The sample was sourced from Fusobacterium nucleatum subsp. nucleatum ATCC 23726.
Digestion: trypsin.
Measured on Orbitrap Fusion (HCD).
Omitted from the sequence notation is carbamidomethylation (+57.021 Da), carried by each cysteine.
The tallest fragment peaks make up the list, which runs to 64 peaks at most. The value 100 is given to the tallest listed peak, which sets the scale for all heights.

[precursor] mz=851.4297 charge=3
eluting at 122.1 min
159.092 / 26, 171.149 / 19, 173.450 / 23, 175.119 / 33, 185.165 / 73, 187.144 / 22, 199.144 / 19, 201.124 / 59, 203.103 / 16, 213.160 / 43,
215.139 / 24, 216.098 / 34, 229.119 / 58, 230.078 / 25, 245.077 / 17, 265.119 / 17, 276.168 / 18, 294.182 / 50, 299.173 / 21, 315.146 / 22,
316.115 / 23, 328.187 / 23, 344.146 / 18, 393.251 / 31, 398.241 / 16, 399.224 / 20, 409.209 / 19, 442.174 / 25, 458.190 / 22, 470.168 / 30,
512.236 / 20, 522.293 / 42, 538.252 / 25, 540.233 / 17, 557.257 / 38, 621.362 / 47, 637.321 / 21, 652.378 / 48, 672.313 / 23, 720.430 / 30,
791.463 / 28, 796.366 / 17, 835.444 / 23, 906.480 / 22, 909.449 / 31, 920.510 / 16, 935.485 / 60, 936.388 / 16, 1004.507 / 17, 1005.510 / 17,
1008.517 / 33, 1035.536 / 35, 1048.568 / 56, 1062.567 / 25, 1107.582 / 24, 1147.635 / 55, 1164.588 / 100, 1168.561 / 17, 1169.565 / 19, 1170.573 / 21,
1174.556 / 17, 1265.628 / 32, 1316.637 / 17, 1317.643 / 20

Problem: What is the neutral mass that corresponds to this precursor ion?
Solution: Multiplying (m/z − 1.00728) by 3 gives a neutral mass of 2551.267 Da.

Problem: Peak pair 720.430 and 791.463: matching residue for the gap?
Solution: A residue mass of 71.037, that of alanine (A), matches the observed gap of 71.033.

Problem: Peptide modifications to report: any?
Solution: No modifications to list.

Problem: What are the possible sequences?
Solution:
1) LVANTLMNDTTLTEDEAVVEVFK (99%)

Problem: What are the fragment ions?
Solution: 185.165 (a2), 213.160 (b2), 294.182 (y2), 316.115 (int(DEA)), 328.187 (int(VVE)), 393.251 (y3), 398.241 (b4), 399.224 (int(EAVV)), 522.293 (y4), 621.362 (y5), 720.430 (y6), 791.463 (y7), 920.510 (y8), 1035.536 (y9), 1164.588 (y10), 1170.573 (y21^2), 1265.628 (y11)

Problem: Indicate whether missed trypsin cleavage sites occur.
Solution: No missed sites.